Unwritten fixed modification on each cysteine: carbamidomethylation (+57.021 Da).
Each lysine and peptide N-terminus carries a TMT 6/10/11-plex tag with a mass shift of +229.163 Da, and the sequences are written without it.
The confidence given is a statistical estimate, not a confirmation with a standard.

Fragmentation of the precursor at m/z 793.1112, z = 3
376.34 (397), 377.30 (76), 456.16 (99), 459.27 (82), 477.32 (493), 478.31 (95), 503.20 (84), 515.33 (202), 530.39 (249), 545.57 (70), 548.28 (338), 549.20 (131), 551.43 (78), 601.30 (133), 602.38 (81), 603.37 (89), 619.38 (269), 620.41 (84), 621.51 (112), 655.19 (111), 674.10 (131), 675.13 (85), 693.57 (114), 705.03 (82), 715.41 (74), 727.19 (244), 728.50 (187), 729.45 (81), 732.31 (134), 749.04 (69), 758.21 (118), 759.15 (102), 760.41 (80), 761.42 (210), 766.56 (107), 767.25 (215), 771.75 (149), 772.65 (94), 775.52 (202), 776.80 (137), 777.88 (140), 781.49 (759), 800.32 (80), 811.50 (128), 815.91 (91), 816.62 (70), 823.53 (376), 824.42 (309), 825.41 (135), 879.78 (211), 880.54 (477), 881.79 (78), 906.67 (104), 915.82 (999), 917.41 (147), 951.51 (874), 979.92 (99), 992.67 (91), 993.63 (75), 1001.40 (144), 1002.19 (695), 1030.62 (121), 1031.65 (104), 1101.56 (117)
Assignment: MAATANGAIASASGEILAATK - confident
Calculated mass: 2376.3088 Da | Mass error: +1.2 ppm | Cleavages seen: 11 of 20 | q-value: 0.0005 | From protein: DNA double-strand break repair Rad50 ATPase (PAPYR_5885, A0ABQ8UKV2) | Protein positions: 2412-2432 | Taxon: Paratrimastix pyriformis | Order not shown by the fragments: M1-A3, T4-G7, S11-S13, G14-I16
Fragment assignments:
- y1, 376.34
- y1 isotope, 377.30
- y2-H2O or b8^2+, 459.27
- y2, 477.32
- y2 isotope, 478.31
- b3, 503.20
- y3, 548.28
- y3 isotope, 549.20
- b10^2+, 551.43
- y4, 619.38
- y4 isotope, 620.41
- b12-H2O^2+, 621.51
- y5-NH3, 715.41
- a6, 761.42
- y14^2+, 766.56
- b16^2+, 823.53
- b18^2+, 915.82
- b8, 917.41
- b20-H2O^2+, 992.67
- b9, 1030.62
- y8, 1031.65
- b10, 1101.56

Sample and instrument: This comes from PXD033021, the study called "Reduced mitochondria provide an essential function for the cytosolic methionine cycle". Sample from Paratrimastix pyriformis. Recorded for this sample: material: cells; tmt channels: differential centrifugation subcellular fractions (LOPIT). The sample was digested using trypsin. Instrument: Orbitrap Fusion, CID. Fragment m/z values are accurate only to about 0.5.